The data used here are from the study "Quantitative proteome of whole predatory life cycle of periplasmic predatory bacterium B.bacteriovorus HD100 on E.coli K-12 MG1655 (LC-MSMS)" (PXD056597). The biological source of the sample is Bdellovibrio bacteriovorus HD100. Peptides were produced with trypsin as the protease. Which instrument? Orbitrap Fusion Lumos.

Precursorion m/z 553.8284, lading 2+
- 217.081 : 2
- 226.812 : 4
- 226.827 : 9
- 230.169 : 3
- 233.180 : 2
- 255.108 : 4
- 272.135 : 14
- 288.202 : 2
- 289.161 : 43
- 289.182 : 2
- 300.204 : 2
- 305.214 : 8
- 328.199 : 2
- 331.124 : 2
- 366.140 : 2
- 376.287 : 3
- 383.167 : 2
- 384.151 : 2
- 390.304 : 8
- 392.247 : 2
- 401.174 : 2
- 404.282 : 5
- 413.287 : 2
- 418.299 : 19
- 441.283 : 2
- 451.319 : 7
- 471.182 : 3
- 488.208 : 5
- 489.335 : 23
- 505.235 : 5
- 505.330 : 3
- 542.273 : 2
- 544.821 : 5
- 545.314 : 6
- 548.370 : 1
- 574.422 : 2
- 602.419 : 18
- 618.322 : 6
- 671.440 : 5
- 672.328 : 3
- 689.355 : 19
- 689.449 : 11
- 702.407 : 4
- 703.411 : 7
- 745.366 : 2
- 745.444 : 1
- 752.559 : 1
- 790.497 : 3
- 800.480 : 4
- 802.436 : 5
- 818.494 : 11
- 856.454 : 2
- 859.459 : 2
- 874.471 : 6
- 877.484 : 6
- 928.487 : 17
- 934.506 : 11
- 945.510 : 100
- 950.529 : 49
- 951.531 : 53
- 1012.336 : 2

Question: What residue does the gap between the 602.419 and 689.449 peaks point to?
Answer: The observed gap, 87.030, agrees with the residue mass of serine (S), 87.032.

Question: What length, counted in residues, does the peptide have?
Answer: 7 residues.

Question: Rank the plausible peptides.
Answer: (tmtpro)-IAISENR
Match probability: 98%

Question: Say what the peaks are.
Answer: 272.14 y2-NH3 | 289.16 y2 | 305.21 intact tag | 331.12 internal-SEN | 390.30 a1 | 401.17 y3-NH3 | 418.30 b1 | 488.21 y4-NH3 | 489.34 b2 | 505.24 y4 | 544.82 precursor-H2O^2+ | 545.31 precursor-NH3^2+ | 574.42 a3 | 602.42 b3 | 618.32 y5 | 671.44 b4-H2O | 672.33 y6-NH3 | 689.36 y6 | 689.45 b4 | 790.50 a5 | 800.48 b5-H2O | 818.49 b5

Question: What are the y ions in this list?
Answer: y2, y4, y5 and y6.

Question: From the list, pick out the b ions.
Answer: b1, b2, b3, b4 and b5.

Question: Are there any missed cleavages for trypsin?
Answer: There are none.

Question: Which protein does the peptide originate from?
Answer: Ribonuclease Y 1 (rny1, Q6MNQ3), residues 120 to 126.